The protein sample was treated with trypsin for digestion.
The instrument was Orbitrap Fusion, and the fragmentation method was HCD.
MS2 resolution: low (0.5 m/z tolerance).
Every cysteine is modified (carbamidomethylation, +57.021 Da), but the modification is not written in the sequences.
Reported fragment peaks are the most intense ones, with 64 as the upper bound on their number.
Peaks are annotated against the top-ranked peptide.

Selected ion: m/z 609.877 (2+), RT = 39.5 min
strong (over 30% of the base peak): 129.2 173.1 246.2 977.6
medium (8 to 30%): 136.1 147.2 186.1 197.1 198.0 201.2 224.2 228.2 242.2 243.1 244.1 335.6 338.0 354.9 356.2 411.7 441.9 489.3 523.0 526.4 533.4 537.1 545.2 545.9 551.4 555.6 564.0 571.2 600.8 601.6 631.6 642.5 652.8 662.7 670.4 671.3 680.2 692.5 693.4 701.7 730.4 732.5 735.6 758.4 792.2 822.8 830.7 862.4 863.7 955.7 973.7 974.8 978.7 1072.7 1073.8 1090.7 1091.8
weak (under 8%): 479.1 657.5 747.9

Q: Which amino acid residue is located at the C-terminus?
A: K, that is, lysine.

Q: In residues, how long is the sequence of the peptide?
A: 10 residues.

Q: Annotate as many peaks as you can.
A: 147.2 -> y1 +K, 246.2 -> y2 +V, 489.3 -> y4 +KD, 977.6 -> y8, 1090.7 -> y9 +L, 545.9 -> y9^2+, 242.2 -> b2 +KL, 973.7 -> b8, 1072.7 -> b9 +V, 129.2 -> y1-H2O, 224.2 -> b2-H2O, 955.7 -> b8-H2O, 974.8 -> b8 isotope, 978.7 -> y8 isotope, 1073.8 -> b9 isotope, 1091.8 -> y9 isotope

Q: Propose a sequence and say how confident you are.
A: KLFELVKDVK
Certainty: 0.99
Close rivals: n/a

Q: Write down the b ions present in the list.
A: b2, b8 and b9.

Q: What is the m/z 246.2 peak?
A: m/z 246.2 = y2; the last 2 residues (VK), charge 1+.

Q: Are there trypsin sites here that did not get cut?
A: The chain stayed uncut after K1 and K7, which makes 2.